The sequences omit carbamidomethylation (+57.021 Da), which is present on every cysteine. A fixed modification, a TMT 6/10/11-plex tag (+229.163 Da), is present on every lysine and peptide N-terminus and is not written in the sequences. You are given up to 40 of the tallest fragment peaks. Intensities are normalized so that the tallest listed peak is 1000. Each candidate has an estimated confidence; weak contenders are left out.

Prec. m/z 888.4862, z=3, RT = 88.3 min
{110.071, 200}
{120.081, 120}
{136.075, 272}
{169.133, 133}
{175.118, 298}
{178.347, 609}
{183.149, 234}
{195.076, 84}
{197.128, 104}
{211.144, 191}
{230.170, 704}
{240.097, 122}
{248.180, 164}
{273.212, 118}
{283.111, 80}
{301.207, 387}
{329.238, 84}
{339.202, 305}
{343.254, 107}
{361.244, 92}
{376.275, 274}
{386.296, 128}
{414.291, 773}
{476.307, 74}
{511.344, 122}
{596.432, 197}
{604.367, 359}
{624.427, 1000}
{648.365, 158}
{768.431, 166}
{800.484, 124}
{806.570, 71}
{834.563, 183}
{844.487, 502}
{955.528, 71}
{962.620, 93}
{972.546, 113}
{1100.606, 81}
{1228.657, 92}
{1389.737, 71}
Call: AIPLPIQM(ox)YYQQQPVSTSVVR (confidence 0.99)
Molecular formula: C118[13C]4H196N29[15N]O34S; Backbone bonds with an ion: 12 of 20; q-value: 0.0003; Source protein: AT-rich interactive domain-containing protein 2 (ARID2, Q68CP9); Location: 603-623; Taxon: Homo sapiens
What each peak is: 624.427 = b4, 414.291 = b2, 230.170 = intact tag, 844.487 = y8, 301.207 = b1, 339.202 = internal PIQ, 175.118 = y1, 136.075 = Imm-Y, 183.149 = internal IP-CO, 596.432 = a4, 211.144 = internal IP, 834.563 = b6, 648.365 = y6, 169.133 = internal PV-CO, 386.296 = a2, 511.344 = b3, 273.212 = a1, 972.546 = y9, 197.128 = internal PV, 962.620 = b7, 1228.657 = y11, 1100.606 = y10, 806.570 = a6

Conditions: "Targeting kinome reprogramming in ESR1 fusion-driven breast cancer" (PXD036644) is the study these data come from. The study covers Homo sapiens and Mus musculus. Sample conditions: material: patient-derived xenograft tumor; clinical group: ER-positive breast cancer; fraction: 04. Digestion enzyme: trypsin. Fragmentation by HCD; spectra measured on LTQ Orbitrap.